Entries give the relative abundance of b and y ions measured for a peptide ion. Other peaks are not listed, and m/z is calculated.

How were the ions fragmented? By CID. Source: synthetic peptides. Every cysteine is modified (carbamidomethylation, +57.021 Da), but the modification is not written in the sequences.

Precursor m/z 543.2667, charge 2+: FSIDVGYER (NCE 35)
175.119 2 y1
235.108 18 b2
262.627 1 y4++
304.162 5 y2
312.161 1 y5++
348.192 1 b3
426.217 14 y7++
463.219 21 b4
467.225 12 y3
469.733 2 y8++
524.246 100 y4
562.287 20 b5
619.309 4 b6
623.315 30 y5
738.342 56 y6
782.372 2 b7
851.426 47 y7
911.415 2 b8
938.458 7 y8

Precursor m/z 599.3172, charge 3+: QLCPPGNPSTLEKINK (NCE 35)
242.150 2 b2
251.671 1 y4++
261.156 1 y2
316.192 1 y5++
374.240 1 y3
402.181 3 b3
423.258 1 y7++
466.774 6 y8++
499.233 2 b4
502.335 3 y4
515.301 8 y9++
572.322 4 y10++
596.286 1 b5
631.377 2 y5
649.359 9 y12++
653.308 1 b6
697.886 100 y13++
711.856 1 b13++
744.461 2 y6
767.350 2 b7
768.398 2 b14++
777.901 29 y14++
825.419 3 b15++
834.443 2 y15++
845.509 2 y7
864.403 1 b8
932.541 1 y8
951.435 1 b9
1029.594 1 y9
1052.483 1 b10
1143.637 1 y10
1165.567 1 b11
1200.658 1 y11
1294.610 1 b12
1297.711 1 y12
1422.705 1 b13

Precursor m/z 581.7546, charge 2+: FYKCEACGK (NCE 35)
204.134 4 y2
218.105 1 y4++
311.139 7 b2
364.165 17 y3
400.176 7 b6++
426.689 55 y7++
435.202 16 y4
439.234 8 b3
480.191 6 b7++
508.220 33 y8++
508.702 27 b8++
564.245 87 y5
599.265 19 b4
724.275 100 y6
728.307 15 b5
799.344 24 b6
852.370 55 y7
959.375 10 b7
1015.434 7 y8
1016.396 9 b8

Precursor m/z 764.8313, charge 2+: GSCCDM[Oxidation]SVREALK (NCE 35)
260.197 16 y2
305.091 11 b3
331.234 30 y3
358.227 2 y6++
460.277 21 y4
465.122 8 b4
475.260 13 y8++
535.197 8 b9++
580.149 50 b5
599.718 19 b10++
612.789 20 y10++
616.378 49 y5
635.236 94 b11++
691.779 24 b12++
692.805 42 y11++
715.446 61 y6
727.184 12 b6
736.321 27 y12++
802.478 28 y7
814.216 4 b7
913.285 6 b8
949.514 100 y8
1064.541 12 y9
1069.386 19 b9
1198.429 32 b10
1224.571 10 y10
1269.466 68 b11
1382.550 83 b12
1384.602 4 y11

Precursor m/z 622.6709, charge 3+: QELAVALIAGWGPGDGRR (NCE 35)
175.119 1 y1
194.624 16 y3++
252.138 3 y4++
258.108 3 b2
329.175 4 y6++
331.220 1 y2
357.686 9 y7++
371.193 4 b3
388.242 7 y3
442.230 5 b4
450.725 5 y8++
479.236 25 y9++
503.268 6 y4
514.755 20 y10++
541.298 12 b5
560.290 8 y5
571.297 45 y11++
612.335 9 b6
627.839 3 y12++
657.343 4 y6
663.357 94 y13++
712.891 100 y14++
714.364 19 y7
748.410 57 y15++
804.952 77 y16++
838.503 4 b8
846.447 7 b17++
869.473 78 y17++
900.443 1 y8
909.540 2 b9
957.465 2 y9
966.562 2 b10
1028.502 2 y10
1152.641 1 b11
1363.737 1 b14
1424.776 1 y14
1478.764 1 b15

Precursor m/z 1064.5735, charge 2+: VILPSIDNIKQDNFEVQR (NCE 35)
303.178 1 y2
326.244 3 b3
402.246 16 y3
423.297 2 b4
510.329 12 b5
531.289 13 y4
547.334 1 b10++
582.294 3 y9++
611.364 1 b11++
623.413 16 b6
638.836 3 y10++
678.357 19 y5
695.857 3 y11++
738.440 6 b7
753.371 12 y12++
792.400 77 y6
799.433 2 b14++
809.913 2 y13++
852.483 8 b8
853.429 15 y14++
907.427 42 y7
913.488 3 b16++
958.497 32 y16++
965.567 18 b9
977.518 7 b17++
1035.485 100 y8
1093.662 6 b10
1163.580 64 y9
1221.720 10 b11
1276.664 15 y10
1336.747 32 b12
1390.707 37 y11
1450.790 4 b13
1505.734 28 y12
1597.858 3 b14
1618.818 3 y13
1705.850 4 y14
1726.901 4 b15
1802.903 15 y15
1825.969 1 b16
1915.987 1 y16

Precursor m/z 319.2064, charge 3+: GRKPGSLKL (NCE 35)
132.102 15 y1
187.144 1 y3++
214.130 5 b2
220.142 2 b4++
248.653 2 b5++
260.197 3 y2
292.169 2 b6++
307.697 47 y6++
342.225 13 b3
348.711 13 b7++
371.745 3 y7++
373.281 4 y3
412.759 100 b8++
439.278 1 b4
449.795 1 y8++
460.313 2 y4
496.299 1 b5
517.334 4 y5
583.331 1 b6
614.387 1 y6
696.415 2 b7

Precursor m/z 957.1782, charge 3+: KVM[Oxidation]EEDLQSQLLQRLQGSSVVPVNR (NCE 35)
289.162 1 y2
292.679 1 y5++
317.149 1 b5++
342.214 1 y6++
375.206 2 b3
385.730 1 y7++
388.230 1 y3
429.246 1 y8++
431.205 1 b7++
485.283 20 y4
495.234 1 b8++
504.249 3 b4
578.328 1 y11++
584.352 9 y5
633.291 3 b5
656.378 19 y12++
659.321 1 b11++
683.420 6 y6
720.408 18 y13++
748.318 15 b6
770.452 7 y7
776.950 31 y14++
833.492 23 y15++
857.484 11 y8
857.943 11 b14++
861.402 11 b7
897.521 21 y16++
914.485 37 b15++
914.505 37 y9
941.037 55 y17++
978.515 6 b16++
989.461 5 b8
1005.066 43 y18++
1007.025 4 b17++
1042.564 12 y10
1050.541 2 b18++
1061.608 100 y19++
1076.493 3 b9
1094.057 3 b19++
1119.122 52 y20++
1143.592 9 b20++
1155.648 7 y11
1183.643 50 y21++
1193.126 25 b21++
1204.551 4 b10
1241.652 1 b22++
1248.164 42 y22++
1311.749 1 y12
1317.635 4 b11
1321.682 46 y23++
1348.208 4 b24++
1371.216 18 y24++
1430.720 3 b12
1439.808 1 y13
1558.778 2 b13
1665.976 1 y15
1714.879 1 b14
1794.034 1 y16
1827.963 1 b15
1956.022 1 b16

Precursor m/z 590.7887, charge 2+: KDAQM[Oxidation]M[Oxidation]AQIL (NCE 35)
244.129 1 b2
245.186 13 y2
315.166 2 b3
369.151 1 b6++
373.245 3 y3
404.670 1 b7++
443.225 5 b4
444.282 4 y4
468.699 15 b8++
525.241 100 b9++
737.296 4 b6
738.352 3 y6
808.333 12 b7
866.411 2 y7
936.391 35 b8
937.448 15 y8
1049.475 6 b9
1052.475 41 y9

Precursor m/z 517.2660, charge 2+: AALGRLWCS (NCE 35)
235.148 1 b5++
256.166 3 b3
266.081 18 y2
313.187 1 b4
361.176 1 y5++
384.729 2 b7++
389.687 1 y6++
446.229 52 y7++
452.160 18 y3
464.745 100 b8++
469.288 5 b5
481.747 4 y8++
565.244 3 y4
582.372 15 b6
721.345 2 y5
768.452 40 b7
778.366 17 y6
891.451 9 y7
928.482 2 b8
962.488 1 y8